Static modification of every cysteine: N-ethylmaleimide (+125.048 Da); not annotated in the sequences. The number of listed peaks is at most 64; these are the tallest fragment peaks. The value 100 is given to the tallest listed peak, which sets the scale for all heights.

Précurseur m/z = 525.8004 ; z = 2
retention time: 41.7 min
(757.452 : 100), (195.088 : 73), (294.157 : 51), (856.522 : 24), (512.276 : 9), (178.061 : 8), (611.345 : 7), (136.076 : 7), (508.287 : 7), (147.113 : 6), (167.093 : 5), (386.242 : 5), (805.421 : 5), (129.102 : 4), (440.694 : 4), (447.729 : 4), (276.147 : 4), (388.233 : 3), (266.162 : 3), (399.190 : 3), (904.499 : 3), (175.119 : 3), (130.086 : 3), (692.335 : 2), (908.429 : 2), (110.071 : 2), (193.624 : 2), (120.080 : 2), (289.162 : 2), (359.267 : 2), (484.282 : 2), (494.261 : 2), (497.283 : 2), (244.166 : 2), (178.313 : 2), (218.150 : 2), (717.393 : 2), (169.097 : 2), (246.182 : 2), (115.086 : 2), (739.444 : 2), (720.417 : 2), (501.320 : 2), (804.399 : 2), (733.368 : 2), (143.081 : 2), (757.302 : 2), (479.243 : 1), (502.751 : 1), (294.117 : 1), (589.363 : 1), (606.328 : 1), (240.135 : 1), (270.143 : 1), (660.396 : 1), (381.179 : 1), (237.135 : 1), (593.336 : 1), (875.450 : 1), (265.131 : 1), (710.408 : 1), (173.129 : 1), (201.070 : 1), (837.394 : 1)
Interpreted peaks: H immonium 110.071, y1-H2O 129.102, y1-NH3 130.086, y1 147.113, a2 167.093, int PA 169.097, b2 195.088, int HV 237.135, y2 246.182, a3 266.162, b3-H2O 276.147, b3 294.157, y3 359.267, int PATE 399.190, y9 2+ 497.283, int PATEL 512.276, y5 589.363, int PATELV 611.345, y6 660.396, b7 692.335, y7-H2O 739.444, y7 757.452, b8 805.421, y8 856.522, b9 904.499
Ranking:
1. GHVPATELVK: 99%
Molecular formula: C47H79N13O14
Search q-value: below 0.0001
Neutral mass: 1049.586 Da
Specificity: one end was not made by the enzyme

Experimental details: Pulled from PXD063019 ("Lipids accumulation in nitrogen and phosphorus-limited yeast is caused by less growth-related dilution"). The study's record names Yarrowia lipolytica and Rhodotorula toruloides. Recorded for this sample: strain: IFO0880; material: cells; method: label-free data-dependent acquisition, Orbitrap Fusion Lumos. Enzyme used for proteolysis: trypsin. Dissociation method: HCD.